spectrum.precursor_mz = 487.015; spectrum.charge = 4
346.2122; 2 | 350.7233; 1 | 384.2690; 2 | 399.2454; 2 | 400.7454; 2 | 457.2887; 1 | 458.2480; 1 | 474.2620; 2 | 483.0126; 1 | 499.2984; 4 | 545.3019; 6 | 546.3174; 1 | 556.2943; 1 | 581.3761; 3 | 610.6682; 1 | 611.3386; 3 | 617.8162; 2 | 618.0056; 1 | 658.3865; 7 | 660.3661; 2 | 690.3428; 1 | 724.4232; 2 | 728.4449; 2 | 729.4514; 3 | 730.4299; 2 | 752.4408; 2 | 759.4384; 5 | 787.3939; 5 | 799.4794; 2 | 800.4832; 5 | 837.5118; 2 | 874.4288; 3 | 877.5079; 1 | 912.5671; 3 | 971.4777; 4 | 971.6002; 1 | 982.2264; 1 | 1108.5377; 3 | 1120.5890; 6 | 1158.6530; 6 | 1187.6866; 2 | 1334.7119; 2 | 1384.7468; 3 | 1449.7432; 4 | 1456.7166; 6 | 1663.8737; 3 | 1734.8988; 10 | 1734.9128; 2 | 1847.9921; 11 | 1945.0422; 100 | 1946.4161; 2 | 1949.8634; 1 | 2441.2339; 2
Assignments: 690.34 = y5 | 787.39 = y6 +P | 874.43 = y7 +S | 971.48 = y8 +P | 1108.54 = y9 +H | 1334.71 = y11 +LL | 1449.74 = y12 +D | 1663.87 = y13 +K(+86.04) | 1734.90 = y14 +A | 1847.99 = y15 +L | 611.34 = b5 | 724.42 = b6 +L | 837.51 = b7 +L | 1158.65 = b10 +HPS | 1384.75 = b12 +PE | 1945.04 = precursor
Sequence: PLAK(+86.04)DLLHPSPEEEKR
Estimated probability: 90%
Modified residues: hydroxyisobutyrylation on K4 | Chemical formula: C86H141N23O28 | Monoisotopic mass: 1944.0316 Da | Explained intensity: 64% | Bonds covered: 12 of 15 | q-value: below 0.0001

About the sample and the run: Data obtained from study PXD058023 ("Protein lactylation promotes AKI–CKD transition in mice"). The sample originates from Mus musculus. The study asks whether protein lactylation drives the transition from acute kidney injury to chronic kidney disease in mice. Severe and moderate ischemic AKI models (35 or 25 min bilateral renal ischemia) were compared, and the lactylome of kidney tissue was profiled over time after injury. Conditions of this sample: material: kidney. Cleaved with trypsin. The data come from timsTOF Pro. The peak lists were processed by MaxQuant, which moves fragments of known charge to their 1+ m/z.